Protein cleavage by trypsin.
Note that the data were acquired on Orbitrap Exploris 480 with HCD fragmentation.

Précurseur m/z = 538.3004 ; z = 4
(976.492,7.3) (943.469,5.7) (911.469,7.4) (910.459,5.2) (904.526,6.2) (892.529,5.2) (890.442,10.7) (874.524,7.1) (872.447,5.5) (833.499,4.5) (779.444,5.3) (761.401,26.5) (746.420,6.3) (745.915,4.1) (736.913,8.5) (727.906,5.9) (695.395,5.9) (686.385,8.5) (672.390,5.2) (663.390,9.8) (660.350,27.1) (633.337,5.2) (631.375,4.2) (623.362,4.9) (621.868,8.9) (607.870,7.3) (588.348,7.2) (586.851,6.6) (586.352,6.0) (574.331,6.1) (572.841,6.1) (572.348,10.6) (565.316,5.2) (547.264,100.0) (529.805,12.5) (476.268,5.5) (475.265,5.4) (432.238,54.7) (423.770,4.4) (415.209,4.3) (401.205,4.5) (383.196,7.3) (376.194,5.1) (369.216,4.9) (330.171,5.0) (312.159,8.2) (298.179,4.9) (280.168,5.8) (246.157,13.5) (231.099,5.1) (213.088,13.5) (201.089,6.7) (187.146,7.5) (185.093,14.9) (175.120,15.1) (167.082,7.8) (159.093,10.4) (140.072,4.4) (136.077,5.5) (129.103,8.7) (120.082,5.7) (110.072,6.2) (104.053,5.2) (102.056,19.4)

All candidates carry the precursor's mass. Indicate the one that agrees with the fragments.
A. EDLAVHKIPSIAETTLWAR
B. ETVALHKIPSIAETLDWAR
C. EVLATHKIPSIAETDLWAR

B
Matched b and y ions stand at 3 for A, 15 for B and 11 for C.

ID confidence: 99%
Assignments: y4 = 547.264 | y3 = 432.238 | y5 = 660.350 | y6 = 761.401 | a1 = 102.056 | y1 = 175.120 | internal-PS = 185.093 | b2-H2O = 213.088 | y2 = 246.157 | b10-H2O++ = 529.805 | y7 = 890.442 | immonium W = 159.093 | b12-H2O++ = 621.868 | b13-H2O++ = 686.385 | b14-H2O++ = 736.913 | b3-H2O = 312.159 | internal-PS-H2O = 167.082 | b4-H2O = 383.196 | b8-H2O = 874.524 | internal-AE = 201.089 | b11-H2O++ M+1 = 586.851 | b14++ M+1 = 746.420 | immonium H = 110.072 | b11-H2O++ = 586.352 | b13++ = 695.395 | y8-H2O = 943.469 | b7 = 779.444 | b6-H2O = 633.337 | b8 = 892.529 | b2 = 231.099 | b3 = 330.171 | b8+++ = 298.179 | internal-PSIA = 369.216 | b4 = 401.205 | y3-NH3 = 415.209 | b14++ = 745.915